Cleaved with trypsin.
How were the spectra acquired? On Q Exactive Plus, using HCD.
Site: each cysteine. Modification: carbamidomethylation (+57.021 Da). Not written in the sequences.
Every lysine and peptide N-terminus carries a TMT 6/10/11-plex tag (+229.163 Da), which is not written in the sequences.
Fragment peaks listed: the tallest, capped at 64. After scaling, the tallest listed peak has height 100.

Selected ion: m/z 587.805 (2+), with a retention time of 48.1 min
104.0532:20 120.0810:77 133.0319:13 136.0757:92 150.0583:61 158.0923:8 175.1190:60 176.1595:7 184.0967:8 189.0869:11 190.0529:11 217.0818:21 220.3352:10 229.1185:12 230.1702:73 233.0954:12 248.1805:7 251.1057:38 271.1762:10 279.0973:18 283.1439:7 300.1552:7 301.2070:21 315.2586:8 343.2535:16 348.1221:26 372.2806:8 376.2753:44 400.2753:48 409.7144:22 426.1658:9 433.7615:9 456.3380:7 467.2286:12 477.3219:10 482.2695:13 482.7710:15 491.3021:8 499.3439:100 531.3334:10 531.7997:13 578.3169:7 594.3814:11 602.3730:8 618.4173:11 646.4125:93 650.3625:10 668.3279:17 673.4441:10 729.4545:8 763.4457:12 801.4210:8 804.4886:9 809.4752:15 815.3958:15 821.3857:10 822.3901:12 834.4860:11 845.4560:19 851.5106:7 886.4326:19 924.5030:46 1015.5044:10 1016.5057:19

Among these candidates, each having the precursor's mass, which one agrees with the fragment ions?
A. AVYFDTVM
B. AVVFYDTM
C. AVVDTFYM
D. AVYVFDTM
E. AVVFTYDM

B

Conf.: 0.99
Matched peaks: 150.06 (y1+), 251.11 (y2+), 301.21 (b1+), 400.28 (b2+), 499.34 (b3+), 646.41 (b4+), 809.48 (b5+), 924.50 (b6+), 233.10 (y2-H2O+), 348.12 (y3-H2O+), 372.28 (a2+), 618.42 (a4+), 189.09 (int. DT-CO), 217.08 (int. DT), 279.10 (int. YD), 426.17 (int. FYD), 104.05 (imm(M)), 120.08 (imm(F)), 136.08 (imm(Y)), 230.17 (whole tag)